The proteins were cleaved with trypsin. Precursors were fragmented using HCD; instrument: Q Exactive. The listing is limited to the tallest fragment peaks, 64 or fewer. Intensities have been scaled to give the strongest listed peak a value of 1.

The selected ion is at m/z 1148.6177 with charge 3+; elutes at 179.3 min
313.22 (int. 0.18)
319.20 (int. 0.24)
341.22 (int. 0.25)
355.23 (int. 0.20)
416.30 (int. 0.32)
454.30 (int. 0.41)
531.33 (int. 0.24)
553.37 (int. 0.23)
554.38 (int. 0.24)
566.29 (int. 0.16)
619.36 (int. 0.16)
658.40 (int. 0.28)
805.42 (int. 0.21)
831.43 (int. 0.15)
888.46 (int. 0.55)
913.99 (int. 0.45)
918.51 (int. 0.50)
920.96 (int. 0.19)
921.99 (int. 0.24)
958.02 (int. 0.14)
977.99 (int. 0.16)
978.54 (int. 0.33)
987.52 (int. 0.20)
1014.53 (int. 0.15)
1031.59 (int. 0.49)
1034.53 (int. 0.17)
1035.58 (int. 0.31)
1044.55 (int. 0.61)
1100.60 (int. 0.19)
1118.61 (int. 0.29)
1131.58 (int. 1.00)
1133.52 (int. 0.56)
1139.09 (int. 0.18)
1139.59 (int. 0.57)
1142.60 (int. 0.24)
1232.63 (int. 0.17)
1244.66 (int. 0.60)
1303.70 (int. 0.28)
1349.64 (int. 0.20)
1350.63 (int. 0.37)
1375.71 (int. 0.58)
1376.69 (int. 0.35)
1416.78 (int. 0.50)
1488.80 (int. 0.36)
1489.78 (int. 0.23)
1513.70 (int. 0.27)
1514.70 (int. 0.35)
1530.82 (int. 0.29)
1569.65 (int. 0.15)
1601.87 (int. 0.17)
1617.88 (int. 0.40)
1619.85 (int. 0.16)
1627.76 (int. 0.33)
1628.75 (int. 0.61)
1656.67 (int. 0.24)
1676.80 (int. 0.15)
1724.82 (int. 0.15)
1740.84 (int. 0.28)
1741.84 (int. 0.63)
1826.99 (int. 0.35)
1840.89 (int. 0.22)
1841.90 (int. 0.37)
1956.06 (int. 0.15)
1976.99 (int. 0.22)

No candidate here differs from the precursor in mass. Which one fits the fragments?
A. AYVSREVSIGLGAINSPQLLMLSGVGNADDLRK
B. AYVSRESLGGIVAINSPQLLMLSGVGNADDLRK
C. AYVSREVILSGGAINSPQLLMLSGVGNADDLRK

Result: C, AYVSREVILSGGAINSPQLLMLSGVGNADDLRK. Matching the b and y ions to the spectrum gives 24 for A, 23 for B and 27 for C.

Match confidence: near certain
Ion assignments:
1131.58  y11
1044.55  y10
1244.66  y12
1375.71  y13
888.46  y8
1416.78  b14
918.51  b8
1031.59  b9
913.99  y17²⁺
1617.88  b16
1488.80  y14
1826.99  y17
978.54  b19²⁺
416.30  y3
1118.61  b10
1530.82  b15
1303.70  b13
531.33  y4
921.99  b18²⁺
1142.60  prec-H2O³⁺
805.42  b7
987.52  y9
355.23  internal QLL
1100.60  b21²⁺
1601.87  y15
566.29  y11²⁺
831.43  y7
1956.06  b19
1014.53  y19²⁺